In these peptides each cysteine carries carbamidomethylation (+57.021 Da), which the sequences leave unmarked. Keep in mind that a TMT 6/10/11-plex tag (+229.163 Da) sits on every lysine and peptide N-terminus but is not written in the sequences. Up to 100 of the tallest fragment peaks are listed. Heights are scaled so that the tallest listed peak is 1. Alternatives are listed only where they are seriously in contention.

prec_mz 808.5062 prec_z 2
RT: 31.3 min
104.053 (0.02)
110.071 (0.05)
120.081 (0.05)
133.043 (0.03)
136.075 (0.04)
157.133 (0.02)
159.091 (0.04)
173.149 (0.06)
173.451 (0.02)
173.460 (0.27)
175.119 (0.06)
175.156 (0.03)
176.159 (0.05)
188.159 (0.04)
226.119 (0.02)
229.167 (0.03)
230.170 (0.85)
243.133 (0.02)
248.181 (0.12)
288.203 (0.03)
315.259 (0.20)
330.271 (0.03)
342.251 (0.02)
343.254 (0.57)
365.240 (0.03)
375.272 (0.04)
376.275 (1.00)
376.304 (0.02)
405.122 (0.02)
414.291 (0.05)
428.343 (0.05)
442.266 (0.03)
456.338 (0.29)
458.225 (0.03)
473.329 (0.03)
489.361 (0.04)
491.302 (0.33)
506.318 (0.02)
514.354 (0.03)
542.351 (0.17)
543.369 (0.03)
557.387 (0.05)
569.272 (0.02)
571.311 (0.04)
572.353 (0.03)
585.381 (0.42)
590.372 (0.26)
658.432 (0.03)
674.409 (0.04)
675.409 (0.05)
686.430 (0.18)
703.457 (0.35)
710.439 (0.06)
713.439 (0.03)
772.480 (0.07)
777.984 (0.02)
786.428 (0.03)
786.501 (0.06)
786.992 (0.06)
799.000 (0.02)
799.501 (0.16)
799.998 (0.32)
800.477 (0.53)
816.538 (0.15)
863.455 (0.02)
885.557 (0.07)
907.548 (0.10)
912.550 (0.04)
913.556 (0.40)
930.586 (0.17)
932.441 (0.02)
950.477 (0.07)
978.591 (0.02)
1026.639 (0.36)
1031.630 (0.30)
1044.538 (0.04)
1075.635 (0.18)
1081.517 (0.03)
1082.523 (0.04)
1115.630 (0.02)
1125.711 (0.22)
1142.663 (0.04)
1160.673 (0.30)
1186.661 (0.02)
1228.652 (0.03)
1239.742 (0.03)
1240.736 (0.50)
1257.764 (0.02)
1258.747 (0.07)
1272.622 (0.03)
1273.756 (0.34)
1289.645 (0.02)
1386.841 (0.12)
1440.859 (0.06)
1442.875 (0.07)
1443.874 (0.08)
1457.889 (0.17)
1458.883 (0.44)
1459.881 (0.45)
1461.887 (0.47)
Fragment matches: y_1 at 376.275, y_2 at 491.302, y_3 at 590.372, y_4 at 703.457, y_5 at 816.538, y_6 at 930.586, y_7 at 1031.630, y_8 at 1160.673, y_9 at 1273.756, b_1 at 343.254, b_2 at 456.338, b_3 at 585.381, b_4 at 686.430, b_5 at 800.477, b_6 at 913.556, b_7 at 1026.639, b_8 at 1125.711, b_9 at 1240.736, y_8-H2O at 1142.663, a_1 at 315.259, a_2 at 428.343, a_3 at 557.387, a_4 at 658.432, a_5 at 772.480, a_6 at 885.557, p-H2O^2 at 799.501, p-NH3^2 at 799.998, int LE at 243.133, int TNIL at 442.266, int LETN at 458.225, tag ion at 230.170
Call: LLETNILVDK - confident, 99%
Mods: only the fixed ones
Mass error: +1.0 ppm
Observed mass: 1614.998 Da
Residues whose order the peaks leave open: none

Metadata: This one is from Homo sapiens. Conditions of this sample: material: sperm from semen; clinical group: normal. Protease for the digest: trypsin. These are HCD spectra acquired on Orbitrap Fusion.